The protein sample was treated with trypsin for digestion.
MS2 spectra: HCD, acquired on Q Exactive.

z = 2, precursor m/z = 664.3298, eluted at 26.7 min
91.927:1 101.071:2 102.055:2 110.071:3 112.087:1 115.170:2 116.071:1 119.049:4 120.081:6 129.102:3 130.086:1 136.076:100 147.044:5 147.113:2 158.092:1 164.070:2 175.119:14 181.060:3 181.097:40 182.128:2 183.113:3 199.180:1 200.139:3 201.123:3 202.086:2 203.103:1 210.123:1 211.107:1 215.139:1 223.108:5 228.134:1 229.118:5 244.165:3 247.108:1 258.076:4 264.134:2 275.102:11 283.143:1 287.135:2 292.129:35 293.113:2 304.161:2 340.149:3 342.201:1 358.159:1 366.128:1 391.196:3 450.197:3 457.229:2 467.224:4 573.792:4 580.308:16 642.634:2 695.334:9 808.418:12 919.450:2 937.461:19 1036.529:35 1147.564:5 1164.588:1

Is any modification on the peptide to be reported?
No modifications to list.

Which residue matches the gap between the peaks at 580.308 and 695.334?
The observed gap, 115.026, agrees with the residue mass of aspartate (D), 115.027.

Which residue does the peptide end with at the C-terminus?
Residue: arginine (R).

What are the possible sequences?
YQVELDIYER
Confidence: 0.99
Not ruled out: nothing close

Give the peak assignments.
* 101.071 = immonium Q
* 102.055 = immonium E
* 112.087 = immonium R-NH3
* 136.076 = immonium Y
* 158.092 = y1-NH3
* 175.119 = y1
* 200.139 = int(QV-CO)
* 201.123 = int(VE-CO)
* 211.107 = int(VE-H2O)
* 228.134 = int(QV)
* 229.118 = int(VE)
* 264.134 = a2
* 275.102 = b2-NH3
* 287.135 = y2-NH3
* 292.129 = b2
* 293.113 = int(YE)
* 304.161 = y2
* 340.149 = int(ELD-H2O)
* 342.201 = int(VEL)
* 358.159 = int(ELD)
* 391.196 = b3
* 450.197 = y3-NH3
* 457.229 = int(VELD)
* 467.224 = y3
* 573.792 = y9-H2O^2+
* 580.308 = y4
* 695.334 = y5
* 808.418 = y6
* 919.450 = y7-H2O
* 937.461 = y7
* 1036.529 = y8
* 1147.564 = y9-NH3
* 1164.588 = y9

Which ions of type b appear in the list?
b2 and b3.

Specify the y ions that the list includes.
y1, y2, y3, y4, y5, y6, y7, y8 and y9.